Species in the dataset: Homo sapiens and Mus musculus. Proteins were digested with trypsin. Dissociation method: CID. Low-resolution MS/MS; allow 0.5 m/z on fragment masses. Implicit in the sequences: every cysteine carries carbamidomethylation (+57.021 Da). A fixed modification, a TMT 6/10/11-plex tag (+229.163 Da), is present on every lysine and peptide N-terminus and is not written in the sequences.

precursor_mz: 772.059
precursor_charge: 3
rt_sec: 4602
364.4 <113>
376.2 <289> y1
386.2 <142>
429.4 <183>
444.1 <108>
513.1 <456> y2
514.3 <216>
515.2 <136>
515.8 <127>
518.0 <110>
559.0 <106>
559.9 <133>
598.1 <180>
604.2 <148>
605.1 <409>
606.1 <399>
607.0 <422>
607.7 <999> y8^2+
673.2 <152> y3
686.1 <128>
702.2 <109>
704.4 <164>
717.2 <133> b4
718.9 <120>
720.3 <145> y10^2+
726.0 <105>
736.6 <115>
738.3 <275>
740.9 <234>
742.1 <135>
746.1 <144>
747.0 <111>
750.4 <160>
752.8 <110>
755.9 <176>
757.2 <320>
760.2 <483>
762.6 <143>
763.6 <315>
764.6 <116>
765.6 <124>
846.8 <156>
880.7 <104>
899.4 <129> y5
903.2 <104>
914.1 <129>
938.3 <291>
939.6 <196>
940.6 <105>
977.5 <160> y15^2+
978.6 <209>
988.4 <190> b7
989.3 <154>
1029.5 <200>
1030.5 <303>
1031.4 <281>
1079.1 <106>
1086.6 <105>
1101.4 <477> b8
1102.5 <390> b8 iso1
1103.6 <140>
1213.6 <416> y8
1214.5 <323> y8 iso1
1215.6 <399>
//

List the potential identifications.
1. MPMQTGILPGCEPCHK (confidence 99%)